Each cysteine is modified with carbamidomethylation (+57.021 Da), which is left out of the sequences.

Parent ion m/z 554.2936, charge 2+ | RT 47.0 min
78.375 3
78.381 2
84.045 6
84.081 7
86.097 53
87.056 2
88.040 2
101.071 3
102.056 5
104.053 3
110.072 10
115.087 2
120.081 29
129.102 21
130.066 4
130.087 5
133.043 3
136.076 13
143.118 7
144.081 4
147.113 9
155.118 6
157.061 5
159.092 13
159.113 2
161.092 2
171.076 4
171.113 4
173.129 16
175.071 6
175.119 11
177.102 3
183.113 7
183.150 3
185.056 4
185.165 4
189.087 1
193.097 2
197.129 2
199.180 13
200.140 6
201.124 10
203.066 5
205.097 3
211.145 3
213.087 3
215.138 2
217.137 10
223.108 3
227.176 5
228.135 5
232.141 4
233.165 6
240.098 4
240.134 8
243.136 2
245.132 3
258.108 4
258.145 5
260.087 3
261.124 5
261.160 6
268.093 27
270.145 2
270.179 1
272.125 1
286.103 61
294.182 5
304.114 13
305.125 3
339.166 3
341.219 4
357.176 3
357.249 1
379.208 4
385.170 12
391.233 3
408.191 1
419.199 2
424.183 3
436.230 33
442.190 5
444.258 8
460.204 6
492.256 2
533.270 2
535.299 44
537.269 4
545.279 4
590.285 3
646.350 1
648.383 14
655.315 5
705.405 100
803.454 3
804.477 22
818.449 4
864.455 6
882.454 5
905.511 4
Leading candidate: DSTVGIVGFGR
Estimated confidence: 99%
Next best: none
Formula: C48H78N14O16
Calculated monoisotopic mass: 1106.5720 Da
Error: +0.6 ppm
Share of listed intensity explained: 61%
Cleavages seen: 9 of 10
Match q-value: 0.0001
Protein match: Glyoxylate reductase/hydroxypyruvate reductase (PSYICH_LOCUS15204, A0A9P0DAR6)
Organism: Psylliodes chrysocephalus
Measured neutral mass: 1106.573 Da
What each peak is:
705.405 → y7
286.103 → b3-H2O
86.097 → immonium L/I
535.299 → y5
436.230 → y4
120.081 → immonium F
804.477 → y8
173.129 → TV-CO internal
648.383 → y6
304.114 → b3
385.170 → b4-H2O
175.119 → y1
201.124 → TV internal
240.134 → TVG-H2O internal
444.258 → y9-H2O²⁺
143.118 → GI-CO internal
183.113 → TV-H2O internal
460.204 → b5
175.071 → a2
258.145 → TVG internal
442.190 → b5-H2O
203.066 → b2
232.141 → y2
171.113 → GI internal
185.056 → b2-H2O
379.208 → y3
171.076 → ST-H2O internal
177.102 → GF-CO internal
205.097 → GF internal
88.040 → a1
161.092 → ST-CO internal
189.087 → ST internal
270.179 → VGI internal

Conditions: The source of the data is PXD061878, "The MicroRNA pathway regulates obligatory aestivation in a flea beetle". Organism: Psylliodes chrysocephalus. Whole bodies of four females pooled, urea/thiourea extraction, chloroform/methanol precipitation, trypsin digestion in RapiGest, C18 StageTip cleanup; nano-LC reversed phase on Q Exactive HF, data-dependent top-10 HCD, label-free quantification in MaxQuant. Protease used: trypsin. The experiment used HCD for fragmentation.